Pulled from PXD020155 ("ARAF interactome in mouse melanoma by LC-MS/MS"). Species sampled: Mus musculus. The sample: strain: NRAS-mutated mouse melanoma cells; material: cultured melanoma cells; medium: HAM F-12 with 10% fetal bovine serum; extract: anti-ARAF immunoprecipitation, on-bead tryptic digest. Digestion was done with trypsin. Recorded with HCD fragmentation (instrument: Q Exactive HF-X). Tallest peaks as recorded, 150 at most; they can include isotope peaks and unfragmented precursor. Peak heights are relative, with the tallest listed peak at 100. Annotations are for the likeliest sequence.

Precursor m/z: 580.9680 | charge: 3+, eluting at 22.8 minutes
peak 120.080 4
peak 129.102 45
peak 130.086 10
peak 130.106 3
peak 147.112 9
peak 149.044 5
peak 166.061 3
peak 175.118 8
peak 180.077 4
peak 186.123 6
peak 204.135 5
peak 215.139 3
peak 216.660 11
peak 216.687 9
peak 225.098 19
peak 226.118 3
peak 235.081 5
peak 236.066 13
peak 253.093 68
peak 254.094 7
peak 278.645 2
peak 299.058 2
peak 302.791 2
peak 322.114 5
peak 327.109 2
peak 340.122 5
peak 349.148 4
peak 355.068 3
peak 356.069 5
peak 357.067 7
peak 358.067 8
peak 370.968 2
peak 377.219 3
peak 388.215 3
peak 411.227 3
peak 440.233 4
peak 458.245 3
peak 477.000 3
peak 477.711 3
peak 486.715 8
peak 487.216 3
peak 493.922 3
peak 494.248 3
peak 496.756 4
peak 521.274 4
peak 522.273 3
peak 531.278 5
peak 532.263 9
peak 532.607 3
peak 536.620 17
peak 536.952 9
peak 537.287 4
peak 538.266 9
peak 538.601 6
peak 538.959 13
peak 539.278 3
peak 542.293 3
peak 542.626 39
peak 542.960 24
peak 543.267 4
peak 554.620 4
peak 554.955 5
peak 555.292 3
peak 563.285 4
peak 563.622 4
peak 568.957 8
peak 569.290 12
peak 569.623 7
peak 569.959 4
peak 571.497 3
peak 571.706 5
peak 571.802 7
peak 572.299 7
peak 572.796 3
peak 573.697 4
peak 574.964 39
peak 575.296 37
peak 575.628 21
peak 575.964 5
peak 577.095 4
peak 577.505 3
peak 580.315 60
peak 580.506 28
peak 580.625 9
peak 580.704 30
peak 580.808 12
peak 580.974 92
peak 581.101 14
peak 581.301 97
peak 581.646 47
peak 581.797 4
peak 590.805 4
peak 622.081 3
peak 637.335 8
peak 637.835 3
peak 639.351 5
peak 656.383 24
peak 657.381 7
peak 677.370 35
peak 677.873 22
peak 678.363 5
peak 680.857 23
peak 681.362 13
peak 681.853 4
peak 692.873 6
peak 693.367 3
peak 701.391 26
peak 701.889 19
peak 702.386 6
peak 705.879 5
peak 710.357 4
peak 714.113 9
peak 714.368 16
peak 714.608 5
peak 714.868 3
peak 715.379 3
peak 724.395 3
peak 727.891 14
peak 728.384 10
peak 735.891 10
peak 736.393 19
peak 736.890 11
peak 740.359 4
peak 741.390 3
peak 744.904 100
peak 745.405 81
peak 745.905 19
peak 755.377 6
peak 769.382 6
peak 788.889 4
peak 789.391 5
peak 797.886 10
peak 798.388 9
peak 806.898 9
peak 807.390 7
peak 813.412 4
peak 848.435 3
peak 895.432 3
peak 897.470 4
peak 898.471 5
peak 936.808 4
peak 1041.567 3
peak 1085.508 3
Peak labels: 744.904 is y15(2+); 745.405 is y15(2+) M+1; 253.093 is b2; 129.102 is y1-18; 542.626 is y16(3+); 574.964 is precursor-18(3+); 575.296 is precursor-18(3+) M+1; 701.391 is y14(2+); 656.383 is y7; 542.960 is y16(3+) M+1; 575.628 is precursor-18(3+) M+2; 225.098 is a2; 701.889 is y14(2+) M+1; 736.393 is y15-17(2+); 745.905 is y15(2+) M+2; 736.890 is y15-17(2+) M+1; 797.886 is b16(2+); 735.891 is y15-18(2+); 130.086 is y1-17; 147.112 is y1; 798.388 is b16(2+) M+1; 486.715 is b9(2+); 657.381 is y7 M+1; 254.094 is b2 M+1; 702.386 is y14(2+) M+2; 692.873 is y14-17(2+); 186.123 is y2-18; 769.382 is b15(2+); 322.114 is b3-18; 575.964 is precursor-18(3+) M+3; 639.351 is y7-17; 235.081 is b2-18; 204.135 is y2; 340.122 is b3; 789.391 is b16-17(2+); 543.267 is b10(2+); 120.080 is imm F; 788.889 is b16-18(2+); 477.711 is b9-18(2+); 1085.508 is b10; 542.293 is y6-17; 215.139 is TI internal; 130.106 is y1-18 M+1; 487.216 is b9(2+) M+1; 1041.567 is y11
Possible peptides:
#1 DHSGFRGNTIPRGAAGK - fairly confident
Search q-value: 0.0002